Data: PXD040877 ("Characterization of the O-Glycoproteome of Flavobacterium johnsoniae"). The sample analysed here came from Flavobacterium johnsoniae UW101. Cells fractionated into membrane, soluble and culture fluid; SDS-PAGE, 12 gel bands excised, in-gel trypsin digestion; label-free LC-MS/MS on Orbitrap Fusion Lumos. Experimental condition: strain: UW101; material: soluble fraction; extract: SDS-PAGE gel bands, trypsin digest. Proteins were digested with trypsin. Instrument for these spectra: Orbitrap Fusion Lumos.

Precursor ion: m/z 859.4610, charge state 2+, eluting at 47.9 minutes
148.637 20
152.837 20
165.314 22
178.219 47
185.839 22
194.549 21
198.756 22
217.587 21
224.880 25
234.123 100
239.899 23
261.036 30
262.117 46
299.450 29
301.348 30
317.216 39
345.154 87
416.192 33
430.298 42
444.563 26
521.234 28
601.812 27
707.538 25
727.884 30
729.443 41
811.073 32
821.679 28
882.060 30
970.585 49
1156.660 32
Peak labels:
317.216 → y3 +GLK
430.298 → y4 +L
729.443 → y7 +DAL
970.585 → y9 +LQ
1156.660 → y10 +W
262.117 → b2 +NF
345.154 → b3-H2O
416.192 → b4-H2O
234.123 → a2
Best candidate: NFTAGAWLQDALLGLK
Confidence: 90%
Other possibilities: -
Formula: C80H124N20O22; Calculated monoisotopic mass: 1716.9199 Da; Precursor mass error: -7.2 ppm; Matched intensity: 46%; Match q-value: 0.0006; From protein: STAS/SEC14 domain-containing protein (Fjoh_4166, A5FC98); Organism: Flavobacterium johnsoniae; Observed mass: 1716.907 Da